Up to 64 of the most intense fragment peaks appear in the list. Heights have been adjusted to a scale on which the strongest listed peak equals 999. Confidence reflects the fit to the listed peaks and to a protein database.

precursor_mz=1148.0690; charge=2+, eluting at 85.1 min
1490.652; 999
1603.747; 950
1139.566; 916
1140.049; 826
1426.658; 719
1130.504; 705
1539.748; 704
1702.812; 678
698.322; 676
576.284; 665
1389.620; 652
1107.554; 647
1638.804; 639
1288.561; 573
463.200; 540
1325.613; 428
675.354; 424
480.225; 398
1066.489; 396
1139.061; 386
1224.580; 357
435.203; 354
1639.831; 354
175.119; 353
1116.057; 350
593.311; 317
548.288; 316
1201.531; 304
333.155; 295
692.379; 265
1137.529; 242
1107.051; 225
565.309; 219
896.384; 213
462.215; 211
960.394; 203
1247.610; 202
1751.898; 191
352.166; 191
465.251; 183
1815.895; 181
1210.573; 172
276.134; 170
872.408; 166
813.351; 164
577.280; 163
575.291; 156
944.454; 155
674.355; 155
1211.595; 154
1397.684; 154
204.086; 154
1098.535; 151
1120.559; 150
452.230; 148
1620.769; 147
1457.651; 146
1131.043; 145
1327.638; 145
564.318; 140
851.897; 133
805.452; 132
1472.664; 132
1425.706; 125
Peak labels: y(1) +R = 175.119, y(5) = 698.322, y(6) +D = 813.351, y(7) +M(+15.99) = 960.394, y(9) +GI = 1130.504, y(10) +A = 1201.531, y(11) +S = 1288.561, y(12) +T = 1389.620, y(13) +T = 1490.652, y(14) +L = 1603.747, y(15) +V = 1702.812, y(16) +I = 1815.895, b(2) +QF = 276.134, b(3) +G = 333.155, b(4) +F = 480.225, b(5) +I = 593.311, b(6) +V = 692.379, b(7) +L = 805.452, y(7)-CH4SO = 896.384, y(9)-CH4SO = 1066.489, y(10)-CH4SO = 1137.529, y(12)-CH4SO = 1325.613, y(13)-CH4SO = 1426.658, y(13)-H2O = 1472.664, y(14)-CH4SO = 1539.748, y(15)-CH4SO = 1638.804, y(16)-CH4SO = 1751.898, b(4)-H2O = 462.215, b(4)-NH3 = 463.200, b(5)-H2O = 575.291, b(5)-NH3 = 576.284, b(6)-NH3 = 675.354, a(4) = 452.230, p-CH4SO^2+ = 1116.057, p-H2O^2+ = 1139.061, int FGF = 352.166, int FGFI = 465.251, p-H2O^2+ isotope = 1139.566
Match: QFGFIVLTTSAGIM(+15.99)DH(+57.02)EEAR
Chance of being right: 40%
Other possibilities: QFGFIVLTTSAGIM(+15.99)DHEE(+57.02)AR - 15%; QFGFIVLTTSAGIM(+15.99)DHE(+57.02)EAR - 15%; something else - 30%

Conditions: Source organism: Homo sapiens. The study examines how H3.3K27M oncohistones drive CREB5/ID1 expression to sustain stem-like states in diffuse intrinsic pontine glioma (DIPG) cells, and how CREB5 works with the chromatin remodeler BRG1. This dataset is an anti-Flag immunoprecipitation mass spectrometry experiment in DIPG cells, comparing a Flag-tagged bait with an empty vector control. Conditions of this sample: material: cells; extract: anti-Flag immunoprecipitation. Proteins were digested with trypsin. Spectra from Q Exactive HF, fragmentation method HCD.